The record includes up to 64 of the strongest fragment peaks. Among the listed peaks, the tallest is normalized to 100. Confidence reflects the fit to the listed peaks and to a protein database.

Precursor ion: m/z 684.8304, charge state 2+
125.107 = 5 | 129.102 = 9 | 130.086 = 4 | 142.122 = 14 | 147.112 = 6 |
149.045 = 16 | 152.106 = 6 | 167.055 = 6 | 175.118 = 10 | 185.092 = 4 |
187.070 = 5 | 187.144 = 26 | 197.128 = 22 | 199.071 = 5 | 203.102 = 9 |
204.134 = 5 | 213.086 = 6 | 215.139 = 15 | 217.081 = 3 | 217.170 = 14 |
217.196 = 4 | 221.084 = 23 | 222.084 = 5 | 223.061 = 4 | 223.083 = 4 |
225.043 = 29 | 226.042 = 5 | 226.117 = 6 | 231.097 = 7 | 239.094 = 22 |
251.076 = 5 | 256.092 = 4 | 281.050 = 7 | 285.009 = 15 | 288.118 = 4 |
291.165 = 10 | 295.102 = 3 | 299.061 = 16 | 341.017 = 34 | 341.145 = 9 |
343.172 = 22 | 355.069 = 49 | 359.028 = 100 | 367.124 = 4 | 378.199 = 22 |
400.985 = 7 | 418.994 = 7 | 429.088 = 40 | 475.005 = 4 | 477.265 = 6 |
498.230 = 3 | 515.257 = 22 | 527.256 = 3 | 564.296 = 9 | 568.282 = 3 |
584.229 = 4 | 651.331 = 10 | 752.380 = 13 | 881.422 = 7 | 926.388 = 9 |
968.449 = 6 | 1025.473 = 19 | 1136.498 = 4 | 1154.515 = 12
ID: LTEGSETSSVSSGK
Estimated confidence: 99%
Lower-ranked matches: nothing close
Chemical formula: C54H93N15O26
Theoretical neutral mass: 1367.6416 Da
Intensity explained: 27%
Protein: Nuclear protein MDM1 (Mdm1, Q9D067)
Order not fixed by the main ion series: L1-T2
Ions assigned:
y1	147.112
y2	204.134
y3	291.165
y4	378.199
y5	477.265
y6	564.296
y7	651.331
y8	752.380
y9	881.422
y10	968.449
y11	1025.473
y12	1154.515
b2	215.139
y1-H2O	129.102
y1-NH3	130.086
y12-H2O	1136.498
b2-H2O	197.128
a2	187.144
int(TEG)	288.118

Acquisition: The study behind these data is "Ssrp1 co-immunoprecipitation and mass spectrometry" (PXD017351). This sample is of Mus musculus origin. Sample conditions: strain: E14 embryonic stem cells; material: cells; treatment: control: 3HA tag only (empty pCAG-3HA); extract: anti-HA immunoprecipitation. Digestion: trypsin. Acquisition: HCD on Q Exactive.